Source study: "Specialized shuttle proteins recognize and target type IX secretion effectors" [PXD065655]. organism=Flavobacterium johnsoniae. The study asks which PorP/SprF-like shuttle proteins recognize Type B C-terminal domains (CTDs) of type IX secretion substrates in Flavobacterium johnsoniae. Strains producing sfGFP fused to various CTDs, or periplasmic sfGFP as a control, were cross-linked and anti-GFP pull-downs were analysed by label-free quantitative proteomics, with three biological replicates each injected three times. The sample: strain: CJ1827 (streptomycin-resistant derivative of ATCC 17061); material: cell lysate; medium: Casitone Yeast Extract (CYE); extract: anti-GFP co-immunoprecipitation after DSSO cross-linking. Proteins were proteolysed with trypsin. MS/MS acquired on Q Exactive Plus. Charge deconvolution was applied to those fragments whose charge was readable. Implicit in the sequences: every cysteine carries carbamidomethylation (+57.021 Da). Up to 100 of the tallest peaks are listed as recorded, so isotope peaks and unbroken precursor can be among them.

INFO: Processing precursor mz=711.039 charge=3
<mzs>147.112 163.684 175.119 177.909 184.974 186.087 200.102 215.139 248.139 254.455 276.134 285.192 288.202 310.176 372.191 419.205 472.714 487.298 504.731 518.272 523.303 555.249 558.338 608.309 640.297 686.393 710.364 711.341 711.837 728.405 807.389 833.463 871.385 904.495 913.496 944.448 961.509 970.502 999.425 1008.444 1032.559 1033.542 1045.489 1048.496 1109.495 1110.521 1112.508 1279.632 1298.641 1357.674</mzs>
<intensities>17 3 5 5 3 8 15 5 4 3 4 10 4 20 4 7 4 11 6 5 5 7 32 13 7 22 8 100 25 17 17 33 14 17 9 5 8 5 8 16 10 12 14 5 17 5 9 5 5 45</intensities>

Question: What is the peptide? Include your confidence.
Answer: DFRVPIGQGQEAFQAAQLR [99%]

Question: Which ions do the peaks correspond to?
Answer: 175.119 [y1]; 288.202 [y2]; 419.205 [b3]; 487.298 [y4]; 518.272 [b4]; 558.338 [y5]; 686.393 [y6]; 728.405 [b6]; 833.463 [y7]; 904.495 [y8]; 913.496 [b8]; 970.502 [b9]; 1033.542 [y9]; 1298.641 [b12]